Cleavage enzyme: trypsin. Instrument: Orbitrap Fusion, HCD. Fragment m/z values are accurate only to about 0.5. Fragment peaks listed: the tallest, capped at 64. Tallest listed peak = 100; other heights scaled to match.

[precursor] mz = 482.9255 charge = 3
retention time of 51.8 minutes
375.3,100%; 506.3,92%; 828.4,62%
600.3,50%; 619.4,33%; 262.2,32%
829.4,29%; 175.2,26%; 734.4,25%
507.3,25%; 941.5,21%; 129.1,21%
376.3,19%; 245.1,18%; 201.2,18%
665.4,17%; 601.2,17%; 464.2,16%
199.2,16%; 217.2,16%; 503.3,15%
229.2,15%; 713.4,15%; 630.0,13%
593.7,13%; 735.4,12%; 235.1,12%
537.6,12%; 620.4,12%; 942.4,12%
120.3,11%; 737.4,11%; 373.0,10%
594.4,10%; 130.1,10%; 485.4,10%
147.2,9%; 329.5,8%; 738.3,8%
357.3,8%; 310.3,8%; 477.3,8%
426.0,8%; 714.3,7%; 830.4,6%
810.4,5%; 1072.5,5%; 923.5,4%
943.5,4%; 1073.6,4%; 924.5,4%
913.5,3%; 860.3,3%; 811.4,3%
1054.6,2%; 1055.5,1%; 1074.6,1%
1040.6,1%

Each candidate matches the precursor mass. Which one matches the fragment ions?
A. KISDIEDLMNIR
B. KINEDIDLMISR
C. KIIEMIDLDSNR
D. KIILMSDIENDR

B, namely KINEDIDLMISR. Matched b and y ions by option: 3 for A, 15 for B, 2 for C and 2 for D.

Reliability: 99%
Annotation: 175.2 [y1], 245.1 [y2-NH3], 262.2 [y2], 310.3 [y5 2+], 357.3 [b6 2+ or y3-H2O], 375.3 [y3], 376.3 [y3 isotope], 477.3 [parent-H2O 3+], 485.4 [b4], 506.3 [y4], 507.3 [y4 isotope], 600.3 [b5], 601.2 [b5 isotope], 619.4 [y5], 620.4 [y5 isotope], 713.4 [b6], 714.3 [b6 isotope], 734.4 [y6], 735.4 [y6 isotope], 810.4 [b7-H2O], 828.4 [b7], 829.4 [b7 isotope], 913.5 [a8], 923.5 [b8-H2O], 941.5 [b8], 942.4 [b8 isotope], 1054.6 [b9-H2O], 1072.5 [b9]